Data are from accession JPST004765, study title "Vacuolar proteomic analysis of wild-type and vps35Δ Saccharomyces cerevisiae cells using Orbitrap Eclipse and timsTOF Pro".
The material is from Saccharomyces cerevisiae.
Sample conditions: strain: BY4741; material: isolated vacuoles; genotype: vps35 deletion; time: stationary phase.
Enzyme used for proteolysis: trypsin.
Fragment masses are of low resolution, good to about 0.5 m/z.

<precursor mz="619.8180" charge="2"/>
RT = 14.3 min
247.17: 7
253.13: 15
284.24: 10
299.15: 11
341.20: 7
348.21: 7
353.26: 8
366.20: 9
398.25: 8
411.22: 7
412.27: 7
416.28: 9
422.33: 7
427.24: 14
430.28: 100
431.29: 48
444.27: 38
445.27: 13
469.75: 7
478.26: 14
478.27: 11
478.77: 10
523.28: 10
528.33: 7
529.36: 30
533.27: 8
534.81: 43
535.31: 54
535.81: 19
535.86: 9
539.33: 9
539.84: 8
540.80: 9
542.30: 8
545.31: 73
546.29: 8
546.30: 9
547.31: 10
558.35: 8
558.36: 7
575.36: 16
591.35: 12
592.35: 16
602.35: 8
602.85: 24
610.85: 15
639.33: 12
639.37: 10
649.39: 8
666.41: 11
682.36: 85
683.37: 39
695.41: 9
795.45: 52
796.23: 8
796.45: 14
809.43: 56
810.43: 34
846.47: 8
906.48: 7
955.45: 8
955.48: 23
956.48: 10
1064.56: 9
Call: GLLC[Carbamidomethyl]LHDPASR
Confidence: 0.99
Other possibilities: none in contention
Modified residues: carbamidomethylation on C4
Elemental formula: C52H87N17O16S
Source protein: Serine/threonine-protein kinase ENV7 (ENV7, Q12003)
Residues: 156-166
Measured neutral mass: 1237.621 Da
Residues the ladder does not order: A9-S10
Assignments: 430.28 y4; 545.31 y5; 682.36 y6; 795.45 y7; 398.25 y7^2; 955.48 y8; 478.26 y8^2; 534.81 y9^2; 591.35 y10^2; 284.24 b3; 444.27 b4; 809.43 b7; 906.48 b8; 1064.56 b10; 412.27 y4-H2O; 528.33 y5-NH3; 539.33 b5-H2O; 416.28 a4; 529.36 a5; 666.41 a6; 610.85 precursor-H2O^2; 445.27 b4 M+1; 546.29 y5 M+1; 683.37 y6 M+1; 810.43 b7 M+1; 956.48 y8 M+1